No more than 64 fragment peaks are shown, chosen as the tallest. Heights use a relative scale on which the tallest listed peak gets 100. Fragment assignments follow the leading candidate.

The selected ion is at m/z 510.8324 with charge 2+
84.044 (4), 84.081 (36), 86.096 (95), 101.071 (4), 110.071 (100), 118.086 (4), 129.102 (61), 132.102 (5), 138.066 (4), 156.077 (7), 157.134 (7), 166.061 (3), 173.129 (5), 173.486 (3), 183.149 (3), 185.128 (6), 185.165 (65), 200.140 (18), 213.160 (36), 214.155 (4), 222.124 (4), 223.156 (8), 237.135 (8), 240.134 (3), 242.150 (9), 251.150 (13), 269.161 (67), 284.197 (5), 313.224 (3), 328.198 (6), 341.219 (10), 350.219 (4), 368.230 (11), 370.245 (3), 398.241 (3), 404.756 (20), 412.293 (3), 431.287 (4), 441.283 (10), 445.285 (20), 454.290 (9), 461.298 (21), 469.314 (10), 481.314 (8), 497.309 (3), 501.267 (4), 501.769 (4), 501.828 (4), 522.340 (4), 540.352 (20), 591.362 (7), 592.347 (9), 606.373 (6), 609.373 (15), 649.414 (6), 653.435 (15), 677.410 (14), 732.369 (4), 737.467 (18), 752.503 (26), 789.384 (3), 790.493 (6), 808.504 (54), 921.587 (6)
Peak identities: 132.102 -> y1 +L | 269.161 -> y2 +H | 368.230 -> y3 +V | 481.314 -> y4 +L | 609.373 -> y5 +Q | 737.467 -> y6 +K | 808.504 -> y7 +A | 404.756 -> y7^2+ | 921.587 -> y8 +L | 461.298 -> y8^2+ | 213.160 -> b2 +VL | 284.197 -> b3 +A | 412.293 -> b4 +K | 540.352 -> b5 +Q | 653.435 -> b6 +L | 752.503 -> b7 +V | 445.285 -> b8^2+ +H | 251.150 -> y2-H2O | 350.219 -> y3-H2O | 592.347 -> y5-NH3 | 522.340 -> b5-H2O | 185.165 -> a2 | 501.828 -> precursor-H2O^2+ | 157.134 -> int LA-CO | 185.128 -> int LA | 200.140 -> int AK | 214.155 -> int QL-CO | 237.135 -> int VH | 242.150 -> int QL | 313.224 -> int LAK | 328.198 -> int AKQ | 341.219 -> int QLV | 370.245 -> int KQL | 441.283 -> int LAKQ | 469.314 -> int KQLV | 84.044 -> imm(Q-NH3) | 84.081 -> imm(K-NH3) | 86.096 -> imm(L/I) | 101.071 -> imm(Q) | 110.071 -> imm(H)
Sequence: VLAKQLVHL
Probability correct: 99%
Mods: none
Formula: C48H85N13O11
Theoretical neutral mass: 1019.6492 Da
Share of listed intensity explained: 81%
Bonds covered: 8 of 8
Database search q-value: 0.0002
Organism: Homo sapiens
Stretches of unproven order: none

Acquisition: Species: Homo sapiens. Conditions of this sample: run type: fraction series; strain: SK-N-MC expressing HLA-A*02:01; material: cells; health: Ewing sarcoma; treatment: interferon gamma; dose: 100 IU/mL; time: 24 h; extract: HLA class I peptides (bb7.2 immunoprecipitation); fraction: 1. There was no protease digestion in this experiment. Recorded with HCD fragmentation (instrument: Orbitrap Fusion).